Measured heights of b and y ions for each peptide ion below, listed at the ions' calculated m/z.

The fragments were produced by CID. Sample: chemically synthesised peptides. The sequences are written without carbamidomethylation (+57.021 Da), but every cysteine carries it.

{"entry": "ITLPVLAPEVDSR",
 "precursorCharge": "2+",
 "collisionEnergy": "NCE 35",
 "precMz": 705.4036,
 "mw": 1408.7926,
 "mz_array": [262.151, 377.178, 476.246, 524.344, 541.796, 598.338, 637.428, 773.379, 886.463, 934.561, 985.531, 1082.584, 1148.656, 1195.668],
 "intensity_array": [15, 2, 7, 5, 100, 51, 14, 43, 23, 2, 4, 64, 3, 4],
 "annotation": ["y2", "y3", "y4", "b5", "y10²⁺", "y11²⁺", "b6", "y7", "y8", "b9", "y9", "y10", "b11", "y11"]}

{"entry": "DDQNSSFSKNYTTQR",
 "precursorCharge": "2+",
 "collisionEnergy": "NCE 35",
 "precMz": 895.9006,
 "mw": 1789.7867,
 "mz_array": [303.178, 359.120, 404.225, 455.741, 473.163, 505.273, 560.195, 616.307, 643.768, 647.227, 659.823, 668.336, 716.844, 780.874, 782.379, 794.295, 838.387, 881.327, 910.474, 997.506, 1009.422, 1123.465, 1144.575, 1231.607, 1286.528, 1318.639, 1387.576, 1432.682, 1488.624, 1616.682],
 "intensity_array": [3, 2, 11, 3, 3, 23, 6, 5, 2, 2, 15, 31, 23, 100, 75, 4, 54, 5, 24, 55, 3, 7, 34, 30, 8, 18, 4, 6, 1, 3],
 "annotation": ["y2", "b3", "y3", "y7²⁺", "b4", "y4", "b5", "y10²⁺", "b11²⁺", "b6", "y11²⁺", "y5", "y12²⁺", "y13²⁺", "y6", "b7", "y14²⁺", "b8", "y7", "y8", "b9", "b10", "y9", "y10", "b11", "y11", "b12", "y12", "b13", "b14"]}

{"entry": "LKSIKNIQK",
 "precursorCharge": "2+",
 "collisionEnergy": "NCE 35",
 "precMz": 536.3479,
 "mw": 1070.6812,
 "mz_array": [242.186, 275.171, 329.218, 342.724, 388.255, 415.758, 442.302, 463.295, 479.806, 502.298, 570.397, 630.393, 684.440, 743.477, 797.524, 830.509, 925.583],
 "intensity_array": [24, 4, 7, 4, 4, 19, 6, 13, 30, 20, 9, 19, 6, 17, 11, 100, 28],
 "annotation": ["b2", "y2", "b3", "b6²⁺", "y3", "y7²⁺", "b4", "b8²⁺", "y8²⁺", "y4", "b5", "y5", "b6", "y6", "b7", "y7", "b8"]}

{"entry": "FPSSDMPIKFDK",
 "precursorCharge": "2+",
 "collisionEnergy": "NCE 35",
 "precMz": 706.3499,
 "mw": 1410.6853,
 "mz_array": [245.128, 262.140, 332.160, 374.224, 409.208, 419.193, 439.744, 502.250, 534.219, 537.303, 540.773, 575.784, 584.289, 632.816, 633.297, 650.387, 665.260, 747.440, 762.313, 875.397, 878.480, 993.507, 1003.492, 1080.539, 1150.560, 1167.571, 1264.624, 1265.587],
 "intensity_array": [9, 11, 5, 2, 27, 3, 5, 2, 33, 18, 4, 18, 41, 79, 100, 5, 20, 58, 3, 19, 53, 15, 24, 25, 17, 58, 5, 27],
 "annotation": ["b2", "y2", "b3", "y6²⁺", "y3", "b4", "y7²⁺", "b9²⁺", "b5", "y4", "y9²⁺", "b10²⁺", "y10²⁺", "y11²⁺", "b11²⁺", "y5", "b6", "y6", "b7", "b8", "y7", "y8", "b9", "y9", "b10", "y10", "y11", "b11"]}

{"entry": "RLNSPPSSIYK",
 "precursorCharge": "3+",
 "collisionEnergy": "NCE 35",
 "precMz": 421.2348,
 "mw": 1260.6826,
 "mz_array": [147.113, 236.137, 284.664, 310.176, 333.190, 347.692, 376.706, 384.235, 396.219, 439.735, 471.267, 510.292, 558.296, 568.320, 597.324, 694.377, 791.430],
 "intensity_array": [4, 4, 27, 4, 8, 4, 4, 15, 100, 8, 81, 8, 15, 8, 19, 73, 4],
 "annotation": ["y1", "b4²⁺", "b5²⁺", "y2", "b6²⁺", "y6²⁺", "b7²⁺", "b3", "y7²⁺", "y8²⁺", "b4", "y4", "b10²⁺", "b5", "y5", "y6", "y7"]}

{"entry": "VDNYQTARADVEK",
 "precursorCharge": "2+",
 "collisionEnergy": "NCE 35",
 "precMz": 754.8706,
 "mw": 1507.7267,
 "mz_array": [276.155, 329.146, 375.224, 490.251, 492.209, 509.270, 510.249, 561.288, 567.762, 590.801, 617.297, 620.267, 647.823, 681.818, 705.336, 717.389, 721.315, 788.426, 889.474, 948.453, 1017.532, 1019.490, 1134.517, 1180.596, 1233.586, 1362.628],
 "intensity_array": [3, 3, 11, 3, 2, 3, 1, 3, 5, 6, 3, 3, 100, 5, 29, 6, 3, 4, 12, 4, 7, 6, 24, 5, 14, 13],
 "annotation": ["y2", "b3", "y3", "y4", "b4", "y9²⁺", "b9²⁺", "y5", "b10²⁺", "y10²⁺", "b11²⁺", "b5", "y11²⁺", "b12²⁺", "y12²⁺", "y6", "b6", "y7", "y8", "b8", "y9", "b9", "b10", "y10", "b11", "b12"]}

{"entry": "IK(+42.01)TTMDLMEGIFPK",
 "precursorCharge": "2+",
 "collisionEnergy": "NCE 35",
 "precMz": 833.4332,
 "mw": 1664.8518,
 "mz_array": [244.166, 284.197, 385.245, 391.234, 486.292, 504.318, 561.340, 581.778, 617.333, 690.382, 711.854, 732.360, 776.891, 821.423, 845.444, 934.507, 976.484, 1049.534, 1105.527, 1162.548, 1180.574, 1275.632, 1281.622, 1382.669, 1422.701],
 "intensity_array": [11, 20, 11, 46, 3, 5, 25, 3, 6, 22, 2, 7, 14, 22, 5, 15, 8, 40, 11, 10, 17, 44, 32, 100, 23],
 "annotation": ["y2", "b2", "b3", "y3", "b4", "y4", "y5", "b10²⁺", "b5", "y6", "b12²⁺", "b6", "y13²⁺", "y7", "b7", "y8", "b8", "y9", "b9", "b10", "y10", "b11", "y11", "y12", "b12"]}

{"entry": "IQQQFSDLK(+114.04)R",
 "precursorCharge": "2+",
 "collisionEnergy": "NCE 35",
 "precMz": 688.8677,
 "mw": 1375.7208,
 "mz_array": [242.150, 370.208, 417.257, 440.238, 498.267, 530.341, 568.296, 601.812, 632.326, 645.368, 732.400, 847.394, 879.468, 960.479, 1007.527, 1135.585, 1202.616],
 "intensity_array": [25, 16, 25, 4, 13, 42, 27, 2, 27, 56, 100, 12, 88, 7, 51, 86, 19],
 "annotation": ["b2", "b3", "y2", "y6²⁺", "b4", "y3", "y8²⁺", "b9²⁺", "y9²⁺", "y4", "y5", "b7", "y6", "b8", "y7", "y8", "b9"]}